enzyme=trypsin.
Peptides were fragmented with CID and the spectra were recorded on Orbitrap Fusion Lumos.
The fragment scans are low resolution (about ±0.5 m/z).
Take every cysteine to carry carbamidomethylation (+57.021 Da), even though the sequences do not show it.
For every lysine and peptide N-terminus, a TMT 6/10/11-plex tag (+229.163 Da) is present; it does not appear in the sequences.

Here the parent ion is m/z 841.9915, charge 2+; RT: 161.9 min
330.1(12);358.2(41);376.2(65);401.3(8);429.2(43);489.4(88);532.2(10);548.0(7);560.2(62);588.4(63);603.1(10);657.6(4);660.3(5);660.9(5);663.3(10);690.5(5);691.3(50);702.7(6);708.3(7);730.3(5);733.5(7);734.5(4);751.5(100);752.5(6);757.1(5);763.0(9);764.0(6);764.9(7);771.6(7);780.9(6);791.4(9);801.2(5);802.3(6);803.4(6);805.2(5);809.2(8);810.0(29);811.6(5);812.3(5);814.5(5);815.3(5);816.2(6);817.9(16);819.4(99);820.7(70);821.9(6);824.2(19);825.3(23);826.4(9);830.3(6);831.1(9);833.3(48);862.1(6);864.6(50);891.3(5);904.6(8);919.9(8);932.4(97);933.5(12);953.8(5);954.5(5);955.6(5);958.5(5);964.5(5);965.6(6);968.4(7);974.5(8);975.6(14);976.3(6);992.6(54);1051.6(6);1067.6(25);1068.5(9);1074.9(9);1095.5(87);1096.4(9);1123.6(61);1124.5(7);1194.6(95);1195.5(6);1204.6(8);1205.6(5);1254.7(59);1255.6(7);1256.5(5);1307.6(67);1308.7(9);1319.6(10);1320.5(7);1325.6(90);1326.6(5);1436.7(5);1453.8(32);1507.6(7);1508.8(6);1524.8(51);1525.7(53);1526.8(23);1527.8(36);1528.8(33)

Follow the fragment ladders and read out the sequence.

At charge 2+, a precursor m/z of 841.9915 gives a neutral mass of 1681.968 Da.

Beginning at water plus a proton (19.018), read the y ions from the C-terminus:
y1 376.2: +357.2 = K(+229.16)
y2 489.4: +113.2 = L/I
y3 588.4: +99.0 = V
y4 751.5: +163.1 = Y
y5 864.6: +113.1 = L/I
y6 992.6: +128.0 = Q
y7 1123.6: +131.0 = M
y8 1254.7: +131.1 = M
y9 1325.6: +70.9 = A
Last y ion to whole peptide (MH+): 357.4 = Q with the terminal +229.16

Stepping through the b ions from the N-terminus, beginning from a proton (1.007):
b1 358.2: +357.2 = Q with the terminal +229.16
b2 429.2: +71.0 = A
b3 560.2: +131.0 = M
b4 691.3: +131.1 = M
b5 819.4: +128.1 = Q
b6 932.4: +113.0 = L/I
b7 1095.5: +163.1 = Y
b8 1194.6: +99.1 = V
b9 1307.6: +113.0 = L/I
MH+ minus water minus the last b ion: 357.4 = K(+229.16)

The sequence assigned to this spectrum is QAMMQLYVLK, and its computed mass is 1681.967 Da. Caveat: nothing in these steps tells L from I.

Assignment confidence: firm
Fragment annotation: a1+ 330.1; b1+ 358.2; y1+ 376.2; a2+ 401.3; b2+ 429.2; y2+ 489.4; a3+ 532.2; b3+ 560.2; y3+ 588.4; a4+ or y9++ 663.3; b4+ 691.3; y4-H2O+ 733.5; y4+ 751.5; y4+ 13C 752.5; a5+ 791.4; b5-NH3+ 802.3; b5+ 819.4; y5+ 864.6; b6+ 932.4; b6+ 13C 933.5; y6-NH3+ 975.6; y6+ 992.6; a7+ 1067.6; b7+ 1095.5; b7+ 13C 1096.4; y7+ 1123.6; y7+ 13C 1124.5; b8+ 1194.6; b8+ 13C 1195.5; y8+ 1254.7; y8+ 13C 1255.6; b9+ 1307.6; y9+ 1325.6; y9+ 13C 1326.6